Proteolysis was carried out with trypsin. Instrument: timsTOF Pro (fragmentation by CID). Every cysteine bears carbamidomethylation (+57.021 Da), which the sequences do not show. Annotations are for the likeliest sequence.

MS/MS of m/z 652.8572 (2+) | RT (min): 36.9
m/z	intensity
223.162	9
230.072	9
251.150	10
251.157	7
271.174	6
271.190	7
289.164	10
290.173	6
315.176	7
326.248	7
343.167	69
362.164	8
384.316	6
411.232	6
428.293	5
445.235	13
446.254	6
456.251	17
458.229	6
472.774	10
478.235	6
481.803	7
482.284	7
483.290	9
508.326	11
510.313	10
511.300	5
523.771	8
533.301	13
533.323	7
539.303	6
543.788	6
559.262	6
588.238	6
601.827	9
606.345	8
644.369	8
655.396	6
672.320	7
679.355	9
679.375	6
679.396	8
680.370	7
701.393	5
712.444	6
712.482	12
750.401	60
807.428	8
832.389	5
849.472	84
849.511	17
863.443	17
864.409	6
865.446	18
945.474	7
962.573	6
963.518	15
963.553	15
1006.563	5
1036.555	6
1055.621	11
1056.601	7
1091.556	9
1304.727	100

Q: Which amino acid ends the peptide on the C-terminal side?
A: Arginine (R).

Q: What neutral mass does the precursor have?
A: Take the m/z, subtract 1.00728, multiply what remains by 2, and you get 1303.700 Da.

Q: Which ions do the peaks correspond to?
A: 289.164 y2, 679.355 y5, 750.401 y6, 849.472 y7, 962.573 y8, 343.167 b3, 456.251 b4, 472.774 y8-18^2, 315.176 a3, 326.248 LIV internal

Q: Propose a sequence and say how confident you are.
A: DNLIVAFDKNR
Estimated confidence: 99%

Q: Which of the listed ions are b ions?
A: b3 and b4.

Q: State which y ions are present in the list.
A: y2, y5, y6, y7 and y8.